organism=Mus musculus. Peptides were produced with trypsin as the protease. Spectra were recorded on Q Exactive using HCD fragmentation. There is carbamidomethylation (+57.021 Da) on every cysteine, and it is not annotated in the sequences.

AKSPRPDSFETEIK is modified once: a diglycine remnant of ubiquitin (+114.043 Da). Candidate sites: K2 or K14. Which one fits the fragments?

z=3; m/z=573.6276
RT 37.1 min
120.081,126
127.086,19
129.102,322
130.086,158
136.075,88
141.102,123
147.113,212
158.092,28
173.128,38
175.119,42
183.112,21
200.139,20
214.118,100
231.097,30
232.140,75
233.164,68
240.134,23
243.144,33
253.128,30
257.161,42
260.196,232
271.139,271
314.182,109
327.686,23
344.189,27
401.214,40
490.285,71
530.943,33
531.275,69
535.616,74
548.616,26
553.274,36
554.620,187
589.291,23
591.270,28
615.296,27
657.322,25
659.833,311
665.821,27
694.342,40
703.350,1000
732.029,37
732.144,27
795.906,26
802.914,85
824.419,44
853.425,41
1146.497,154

It sits on K2: AK[+114.0429]SPRPDSFETEIK. A modification at K2 accounts for y2 at 260.196, y11(2+) at 659.833 and y12(2+) at 703.350, whereas one at K14 does not.

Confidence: very strong
Annotated peaks:
y12(2+): 703.350
y1-H2O: 129.102
y11(2+): 659.833
y2: 260.196
y1: 147.113
y1-NH3: 130.086
imm(F): 120.081
b2: 314.182
y4: 490.285
y13(2+): 824.419
y7: 853.425
y12-H2O(2+): 694.342
b3: 401.214
int(PRPDS): 553.274
int(ET): 231.097
b10(2+): 615.296
b11(2+): 665.821
b5(2+): 327.686